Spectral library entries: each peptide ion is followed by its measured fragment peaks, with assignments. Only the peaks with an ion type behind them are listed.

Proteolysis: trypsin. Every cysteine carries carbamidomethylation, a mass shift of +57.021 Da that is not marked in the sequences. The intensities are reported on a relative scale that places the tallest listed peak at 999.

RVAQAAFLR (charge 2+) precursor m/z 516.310
  112.087 | 107 [imm. R-NH3]
  120.081 | 464 [imm. F]
  157.108 | 145 [y1-H2O+]
  158.092 | 137 [y1-NH3+]
  175.118 | 988 [y1+]
  271.175 | 151 [y2-NH3+]
  288.201 | 50 [y2+]
  418.241 | 97 [y3-NH3+]
  455.271 | 89 [b4+]
  507.303 | 55 [precursor-H2O++]
  507.794 | 999 [precursor-NH3++]
  526.307 | 78 [b5+]
  577.344 | 106 [y5+]
  597.344 | 350 [b6+]
  716.418 | 169 [a7+]
  727.385 | 136 [b7-NH3+]
  744.404 | 879 [b7+]
  776.440 | 376 [y7+]
  829.502 | 336 [a8+]
  840.473 | 69 [b8-NH3+]
  857.498 | 253 [b8+]
  875.509 | 342 [y8+]
Match confidence: 99%

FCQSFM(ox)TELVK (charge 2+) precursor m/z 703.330
  101.071 | 237 [imm. Q]
  102.055 | 69 [imm. E]
  120.081 | 999 [imm. F]
  129.102 | 252 [y1-H2O+]
  130.086 | 157 [y1-NH3+]
  133.043 | 92 [imm. C(cam)]
  147.112 | 304 [y1+]
  246.180 | 85 [y2+]
  280.110 | 114 [a2+]
  308.105 | 314 [b2+]
  436.163 | 64 [b3+]
  505.184 | 66 [b4-H2O+]
  589.352 | 132 [y5+]
  672.389 | 96 [y6-CH4SO+]
  819.456 | 85 [y7-CH4SO+]
  883.449 | 118 [y7+]
  970.487 | 344 [y8+]
  1034.547 | 206 [y9-CH4SO+]
  1080.532 | 61 [y9-H2O+]
  1081.521 | 113 [y9-NH3+]
  1098.539 | 257 [y9+]
Match confidence: 99%

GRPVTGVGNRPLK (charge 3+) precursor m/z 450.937
  112.087 | 156 [imm. R-NH3]
  129.102 | 968 [y1-H2O+]
  130.086 | 363 [y1-NH3+]
  147.113 | 393 [y1+]
  197.103 | 227 [b2-NH3+]
  214.130 | 162 [b2+]
  275.658 | 110 [b6-H2O++]
  328.172 | 108 [internal-GNR]
  382.254 | 100 [a4+]
  410.250 | 235 [b4+]
  497.781 | 93 [b10++]
  511.300 | 95 [b5+]
  540.324 | 84 [a6+]
  546.308 | 67 [b11++]
  568.319 | 999 [b6+]
  602.849 | 196 [b12++]
  627.391 | 106 [y5+]
  639.393 | 83 [a7+]
  667.389 | 211 [b7+]
  684.415 | 901 [y6+]
  783.480 | 105 [y7+]
  840.502 | 187 [y8+]
  941.552 | 72 [y9+]
Match confidence: 99%

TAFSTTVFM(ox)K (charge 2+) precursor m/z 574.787
  120.081 | 999 [imm. F]
  129.102 | 148 [y1-H2O+]
  130.086 | 79 [y1-NH3+]
  145.097 | 724 [a2+]
  147.112 | 97 [y1+]
  155.081 | 119 [b2-H2O+]
  173.091 | 506 [b2+]
  294.147 | 141 [y2+]
  377.215 | 94 [y3-CH4SO+]
  441.215 | 236 [y3+]
  476.287 | 57 [y4-CH4SO+]
  540.283 | 86 [y4+]
  577.333 | 70 [y5-CH4SO+]
  641.330 | 114 [y5+]
  678.380 | 120 [y6-CH4SO+]
  742.377 | 151 [y6+]
  765.412 | 227 [y7-CH4SO+]
  829.410 | 275 [y7+]
  912.480 | 214 [y8-CH4SO+]
  976.476 | 185 [y8+]
Match confidence: 99%

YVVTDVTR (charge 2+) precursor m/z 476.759
  112.087 | 22 [imm. R-NH3]
  136.075 | 939 [imm. Y]
  157.108 | 25 [y1-H2O+]
  158.092 | 35 [y1-NH3+]
  173.128 | 32 [internal-VT-CO]
  175.118 | 204 [y1+]
  201.123 | 70 [internal-VT]
  235.143 | 850 [a2+]
  259.138 | 34 [y2-NH3+]
  263.138 | 278 [b2+]
  276.166 | 27 [y2+]
  316.149 | 48 [internal-VTD]
  375.233 | 203 [y3+]
  490.260 | 92 [y4+]
  591.308 | 428 [y5+]
  672.365 | 37 [y6-H2O+]
  690.376 | 999 [y6+]
  789.441 | 127 [y7+]
Match confidence: 99%